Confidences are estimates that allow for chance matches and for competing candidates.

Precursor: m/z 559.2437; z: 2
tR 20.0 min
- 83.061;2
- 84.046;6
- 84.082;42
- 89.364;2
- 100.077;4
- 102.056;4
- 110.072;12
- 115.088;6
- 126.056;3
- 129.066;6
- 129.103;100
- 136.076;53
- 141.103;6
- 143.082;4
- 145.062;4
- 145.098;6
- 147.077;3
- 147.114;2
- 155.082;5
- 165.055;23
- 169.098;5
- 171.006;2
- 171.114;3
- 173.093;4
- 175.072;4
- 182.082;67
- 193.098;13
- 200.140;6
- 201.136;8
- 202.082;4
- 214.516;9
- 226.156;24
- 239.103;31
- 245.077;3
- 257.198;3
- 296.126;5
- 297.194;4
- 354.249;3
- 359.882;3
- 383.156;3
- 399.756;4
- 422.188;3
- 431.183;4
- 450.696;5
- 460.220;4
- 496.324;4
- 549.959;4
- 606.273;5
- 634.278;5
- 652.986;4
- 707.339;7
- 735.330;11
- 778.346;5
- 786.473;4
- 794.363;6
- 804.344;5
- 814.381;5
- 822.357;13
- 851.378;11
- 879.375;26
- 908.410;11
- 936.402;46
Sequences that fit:
* SSERSSTSGGY | 0.99
Chemical formula: C43H68N14O21; Calculated mass: 1116.4683 Da; Explained intensity: 48%; Backbone bonds with an ion: 8 of 10; Observed mass: 1116.473 Da
Peak assignments:
- 83.061;2 none
- 84.046;6 imm E-18
- 84.082;42 none
- 89.364;2 none
- 100.077;4 none
- 102.056;4 imm E
- 110.072;12 none
- 115.088;6 none
- 126.056;3 none
- 129.066;6 none
- 129.103;100 none
- 136.076;53 imm Y
- 141.103;6 none
- 143.082;4 none
- 145.062;4 internal SG
- 145.098;6 none
- 147.077;3 a2
- 147.114;2 none
- 155.082;5 none
- 165.055;23 none
- 169.098;5 none
- 171.006;2 none
- 171.114;3 none
- 173.093;4 none
- 175.072;4 b2
- 182.082;67 y1
- 193.098;13 none
- 200.140;6 none
- 201.136;8 none
- 202.082;4 internal SGG
- 214.516;9 none
- 226.156;24 none
- 239.103;31 y2
- 245.077;3 none
- 257.198;3 none
- 296.126;5 y3
- 297.194;4 none
- 354.249;3 none
- 359.882;3 none
- 383.156;3 y4
- 399.756;4 none
- 422.188;3 none
- 431.183;4 b9-18(2+)
- 450.696;5 none
- 460.220;4 b4
- 496.324;4 none
- 549.959;4 none
- 606.273;5 none
- 634.278;5 b6
- 652.986;4 none
- 707.339;7 a7
- 735.330;11 b7
- 778.346;5 none
- 786.473;4 none
- 794.363;6 a8
- 804.344;5 b8-18
- 814.381;5 y8
- 822.357;13 b8
- 851.378;11 none
- 879.375;26 b9
- 908.410;11 a10
- 936.402;46 b10

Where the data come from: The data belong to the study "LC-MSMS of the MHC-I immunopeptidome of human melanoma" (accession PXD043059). The sample comes from Homo sapiens. Experimental condition: extract: MHC class I immunoprecipitated peptides. The peptides under study were measured in the absence of a protease digestion step. Mass spectrometer used: orbitrap.